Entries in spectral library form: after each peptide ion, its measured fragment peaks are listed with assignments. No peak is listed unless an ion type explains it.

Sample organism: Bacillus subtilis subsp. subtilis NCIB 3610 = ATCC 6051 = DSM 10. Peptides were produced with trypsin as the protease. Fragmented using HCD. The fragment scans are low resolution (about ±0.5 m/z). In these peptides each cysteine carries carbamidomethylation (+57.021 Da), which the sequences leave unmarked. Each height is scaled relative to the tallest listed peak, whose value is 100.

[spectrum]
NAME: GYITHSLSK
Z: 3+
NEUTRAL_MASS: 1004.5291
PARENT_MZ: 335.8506
#ProductMz, Intensity, annotation
672.38, 6, y6
571.27, 33, y5
434.19, 5, y4
347.19, 3, y3
286.24, 100, y5^2+
234.11, 4, y2
Confidence in the match: 0.99

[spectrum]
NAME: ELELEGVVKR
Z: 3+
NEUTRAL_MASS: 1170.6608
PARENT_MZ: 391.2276
#ProductMz, Intensity, annotation
801.38, 2, y7 isotope
800.40, 6, y7
688.23, 21, y6 isotope
687.28, 71, y6
559.25, 26, y5 isotope
558.25, 94, y5
521.90, 3, y9^2+
502.20, 4, y4 isotope
501.23, 17, y4
465.30, 31, y8^2+
403.19, 12, y3 isotope
402.23, 72, y3
400.88, 63, y7^2+
355.08, 3, b3-H2O isotope
354.16, 13, b3-H2O
344.36, 47, y6^2+
303.18, 33, y2
279.81, 70, y5^2+
243.16, 39, b2
225.12, 33, b2-H2O
215.19, 100, a2
Confidence in the match: 0.99

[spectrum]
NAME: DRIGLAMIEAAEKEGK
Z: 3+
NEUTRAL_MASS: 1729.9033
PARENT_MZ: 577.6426
#ProductMz, Intensity, annotation
757.27, 81, b7
732.32, 35, y7
627.15, 32, b6 isotope
626.25, 63, b6
590.18, 63, y5
589.25, 62, y11^2+
442.21, 100, b4
Confidence in the match: 0.99